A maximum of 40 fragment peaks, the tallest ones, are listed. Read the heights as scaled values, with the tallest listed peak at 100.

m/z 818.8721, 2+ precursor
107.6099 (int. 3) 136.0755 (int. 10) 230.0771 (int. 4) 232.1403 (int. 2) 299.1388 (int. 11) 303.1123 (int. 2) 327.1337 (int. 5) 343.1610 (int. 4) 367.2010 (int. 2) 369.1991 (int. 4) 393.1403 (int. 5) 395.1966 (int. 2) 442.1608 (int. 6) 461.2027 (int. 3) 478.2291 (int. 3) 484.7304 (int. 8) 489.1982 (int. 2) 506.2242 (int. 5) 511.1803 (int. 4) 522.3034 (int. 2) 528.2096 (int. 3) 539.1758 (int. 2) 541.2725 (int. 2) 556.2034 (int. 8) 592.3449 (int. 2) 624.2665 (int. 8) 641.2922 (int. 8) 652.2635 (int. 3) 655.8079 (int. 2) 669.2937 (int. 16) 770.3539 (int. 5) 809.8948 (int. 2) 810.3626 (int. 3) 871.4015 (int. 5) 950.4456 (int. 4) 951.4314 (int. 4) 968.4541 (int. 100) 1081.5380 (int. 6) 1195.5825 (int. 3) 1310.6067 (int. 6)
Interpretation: YYDNLPTTGNEHGR (0.99)
Mods: none
Mass error: +1.2 ppm
Bonds covered: 8 of 13
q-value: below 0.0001
Measured neutral mass: 1635.730 Da
Order not shown by the fragments: T8-E11, G13-R14
Fragment assignments:
| m/z | ion |
|---|---|
| 669.29 | b5 |
| 299.14 | a2 |
| 136.08 | imm Y |
| 556.20 | b4 |
| 641.29 | a5 |
| 484.73 | y9++ |
| 1310.61 | y12 |
| 442.16 | b3 |
| 1081.54 | y10 |
| 871.40 | y8 |
| 393.14 | internal YDN |
| 327.13 | b2 |
| 770.35 | y7 |
| 506.22 | internal YDNL |
| 951.43 | y9-NH3 |
| 950.45 | y9-H2O |
| 343.16 | internal DNL |
| 230.08 | internal DN |
| 369.20 | y3 |
| 1195.58 | y11 |
| 810.36 | prec-NH3++ |
| 652.26 | b5-NH3 |
| 528.21 | a4 |
| 232.14 | y2 |
| 655.81 | y12++ |
| 541.27 | y10++ |
| 539.18 | b4-NH3 |

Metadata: The biological material was derived from Akkermansia muciniphila ATCC BAA-835. Experimental condition: strain: MucT (ATCC BAA-835); material: cells; medium: basal medium; treatment: vehicle control; time: 12 h. Protein digestion was performed with trypsin. Mass spectrometer Orbitrap Exploris 480, fragmentation HCD.